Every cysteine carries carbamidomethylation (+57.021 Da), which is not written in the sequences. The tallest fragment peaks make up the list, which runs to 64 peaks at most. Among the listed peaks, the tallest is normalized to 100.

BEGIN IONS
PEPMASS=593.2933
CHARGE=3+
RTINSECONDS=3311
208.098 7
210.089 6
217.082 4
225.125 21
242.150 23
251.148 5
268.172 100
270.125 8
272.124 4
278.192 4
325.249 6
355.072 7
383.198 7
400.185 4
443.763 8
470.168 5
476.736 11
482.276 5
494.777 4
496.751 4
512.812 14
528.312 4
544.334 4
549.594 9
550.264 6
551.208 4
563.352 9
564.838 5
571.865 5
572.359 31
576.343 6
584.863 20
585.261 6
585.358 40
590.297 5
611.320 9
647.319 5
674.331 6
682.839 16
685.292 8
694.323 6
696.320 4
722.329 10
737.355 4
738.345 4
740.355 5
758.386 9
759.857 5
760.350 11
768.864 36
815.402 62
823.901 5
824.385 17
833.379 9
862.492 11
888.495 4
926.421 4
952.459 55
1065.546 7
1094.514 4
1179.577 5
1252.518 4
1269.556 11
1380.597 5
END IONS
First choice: LQGDANNLHGFEVDSR[+6.0201]
ID confidence: 99%
Calculated monoisotopic mass: 1776.8487 Da | Precursor error: +5.3 ppm | Matched intensity: 55% | Backbone bonds with an ion: 11 of 15 | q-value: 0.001 | Protein match: DNA-directed RNA polymerases I, II, and III subunit RPABC3 (POLR2H, P52434) | Organism: Homo sapiens | Order not shown by the fragments: L1-Q2, F11-V13, S15-R16
Annotated peaks:
268.172  y2
383.198  y3
758.386  y6
815.402  y7
952.459  y8
476.736  y8^2
1065.546  y9
1179.577  y10
590.297  y10^2
647.319  y11^2
682.839  y12^2
740.355  y13^2
768.864  y14^2
242.150  b2
251.148  y2-17
674.331  y12-17^2
759.857  y14-18^2
760.350  y14-17^2
824.385  y15-17^2
225.125  b2-17

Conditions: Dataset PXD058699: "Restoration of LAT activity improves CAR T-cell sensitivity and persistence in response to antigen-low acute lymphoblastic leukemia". Sample species: Homo sapiens. Sample details: strain: Jurkat (CD22BBz CAR clone) co-incubated with NALM6; material: cells; time: 15 min co-incubation; extract: phosphopeptides (TiO2 and Fe-NTA enrichment); fraction: high pH fraction 11. Peptides were produced with trypsin as the protease. Which instrument and fragmentation? Q Exactive HF-X and HCD.